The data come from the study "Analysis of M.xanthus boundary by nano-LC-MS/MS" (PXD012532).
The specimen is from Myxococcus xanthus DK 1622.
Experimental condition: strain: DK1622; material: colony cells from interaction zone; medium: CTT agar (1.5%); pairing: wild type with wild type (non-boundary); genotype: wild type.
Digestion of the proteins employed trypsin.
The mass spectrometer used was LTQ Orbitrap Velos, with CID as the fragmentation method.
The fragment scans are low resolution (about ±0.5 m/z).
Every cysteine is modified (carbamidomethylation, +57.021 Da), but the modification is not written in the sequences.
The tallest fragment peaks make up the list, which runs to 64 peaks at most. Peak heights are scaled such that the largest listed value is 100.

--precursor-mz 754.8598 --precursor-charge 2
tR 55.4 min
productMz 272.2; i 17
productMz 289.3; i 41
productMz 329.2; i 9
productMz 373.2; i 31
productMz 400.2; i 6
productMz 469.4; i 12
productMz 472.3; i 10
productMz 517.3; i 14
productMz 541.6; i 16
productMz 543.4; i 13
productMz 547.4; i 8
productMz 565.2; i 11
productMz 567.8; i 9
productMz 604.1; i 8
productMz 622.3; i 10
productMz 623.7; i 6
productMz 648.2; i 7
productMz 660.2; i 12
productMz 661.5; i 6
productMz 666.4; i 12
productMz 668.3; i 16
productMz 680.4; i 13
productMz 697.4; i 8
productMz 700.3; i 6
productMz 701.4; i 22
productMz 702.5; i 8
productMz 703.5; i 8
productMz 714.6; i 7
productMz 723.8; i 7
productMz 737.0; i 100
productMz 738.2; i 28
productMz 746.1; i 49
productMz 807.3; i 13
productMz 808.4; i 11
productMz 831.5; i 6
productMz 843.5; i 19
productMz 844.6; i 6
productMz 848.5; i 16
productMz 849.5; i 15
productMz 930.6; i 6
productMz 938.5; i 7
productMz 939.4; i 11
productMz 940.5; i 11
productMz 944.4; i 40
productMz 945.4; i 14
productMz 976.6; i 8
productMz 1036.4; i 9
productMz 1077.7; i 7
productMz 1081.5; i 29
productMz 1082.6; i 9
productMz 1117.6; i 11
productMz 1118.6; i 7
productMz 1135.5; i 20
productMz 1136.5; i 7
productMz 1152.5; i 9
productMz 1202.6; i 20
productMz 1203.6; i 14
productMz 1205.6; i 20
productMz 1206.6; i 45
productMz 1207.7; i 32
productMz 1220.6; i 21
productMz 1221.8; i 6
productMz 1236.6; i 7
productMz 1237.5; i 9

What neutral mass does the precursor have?
It is 1507.705 Da, since (m/z − 1.00728) × 2 gives that value.

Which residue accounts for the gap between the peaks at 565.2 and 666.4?
Gap: 101.2 | Match: threonine (T) | Residue mass: 101.0

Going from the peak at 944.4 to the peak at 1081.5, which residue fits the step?
The difference is 137.1, which corresponds to histidine (H), residue mass 137.1.

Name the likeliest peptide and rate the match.
ENLAHTYYLDNR, probability 0.99

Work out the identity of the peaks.
y2	289.3
y4	517.3
y5	680.4
y6	843.5
y7	944.4
y8	1081.5
y8^2+	541.6
y9	1152.5
b5	565.2
b6	666.4
b10	1220.6
y2-17	272.2
b5-18	547.4
b6-18	648.2
b10-18	1202.6
a3	329.2
a4	400.2
prec-18^2+	746.1
y6 13C	844.6
y7 13C	945.4
y8 13C	1082.6
b10-18 13C	1203.6
b10 13C	1221.8

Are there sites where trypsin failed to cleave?
No.